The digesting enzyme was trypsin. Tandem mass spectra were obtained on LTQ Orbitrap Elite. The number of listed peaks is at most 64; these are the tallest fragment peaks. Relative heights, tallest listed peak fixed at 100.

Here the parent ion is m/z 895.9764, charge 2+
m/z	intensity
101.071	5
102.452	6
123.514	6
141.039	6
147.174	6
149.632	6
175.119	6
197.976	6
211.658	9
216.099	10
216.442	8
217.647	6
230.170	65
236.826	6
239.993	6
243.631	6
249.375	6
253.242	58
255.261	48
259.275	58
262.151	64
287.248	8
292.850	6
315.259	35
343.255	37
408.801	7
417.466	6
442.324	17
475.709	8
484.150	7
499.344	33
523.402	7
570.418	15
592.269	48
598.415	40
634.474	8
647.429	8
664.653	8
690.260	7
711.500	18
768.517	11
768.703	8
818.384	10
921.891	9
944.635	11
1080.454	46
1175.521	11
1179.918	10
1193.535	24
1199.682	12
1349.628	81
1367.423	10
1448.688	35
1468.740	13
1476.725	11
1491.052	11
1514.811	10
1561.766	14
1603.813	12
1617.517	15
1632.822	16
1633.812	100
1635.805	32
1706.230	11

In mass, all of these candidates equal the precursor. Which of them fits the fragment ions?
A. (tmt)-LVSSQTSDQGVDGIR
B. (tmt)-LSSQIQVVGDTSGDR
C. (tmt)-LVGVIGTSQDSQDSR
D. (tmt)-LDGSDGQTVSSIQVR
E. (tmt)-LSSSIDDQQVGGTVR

C, (tmt)-LVGVIGTSQDSQDSR. Matches among the b and y ions: 5 for A, 3 for B, 14 for C, 3 for D and 3 for E.

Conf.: high
Peak identities: 1349.628 = y13+ | 230.170 = intact tag | 262.151 = y2+ | 592.269 = y5+ | 1080.454 = y10+ | 598.415 = b4+ | 343.255 = b1+ | 315.259 = a1+ | 1448.688 = y14+ | 499.344 = b3+ | 1193.535 = y11+ | 711.500 = b5+ | 442.324 = b2+ | 570.418 = a4+ | 1199.682 = b10+ | 1175.521 = y11-H2O+ | 768.517 = b6+ | 216.099 = internal SQ | 175.119 = y1+ | 101.071 = Q immonium